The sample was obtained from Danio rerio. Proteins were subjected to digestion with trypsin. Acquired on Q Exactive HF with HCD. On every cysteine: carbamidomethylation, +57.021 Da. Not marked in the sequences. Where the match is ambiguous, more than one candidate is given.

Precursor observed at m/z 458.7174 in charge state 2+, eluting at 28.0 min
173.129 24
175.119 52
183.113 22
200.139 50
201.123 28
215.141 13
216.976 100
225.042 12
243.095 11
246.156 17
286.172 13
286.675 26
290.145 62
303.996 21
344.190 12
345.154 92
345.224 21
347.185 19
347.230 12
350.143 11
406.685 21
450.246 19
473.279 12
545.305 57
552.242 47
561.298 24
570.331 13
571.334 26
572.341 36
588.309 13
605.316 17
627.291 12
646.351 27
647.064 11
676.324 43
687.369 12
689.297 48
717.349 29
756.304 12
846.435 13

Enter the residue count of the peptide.
Its length is 7 residues.

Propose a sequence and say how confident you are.
#1 NLHFDDR 90%

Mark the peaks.
175.119	y1
200.139	a2
290.145	y2
345.154	y5^2+
347.185	b3-18
552.242	y4
627.291	b5
689.297	y5
Likely interfering peptide: AGLDSEVAR, charge 2, m/z 459.24; its peaks: y2 246.156, y3 345.224, y5 561.298, y6 676.324, y8 846.435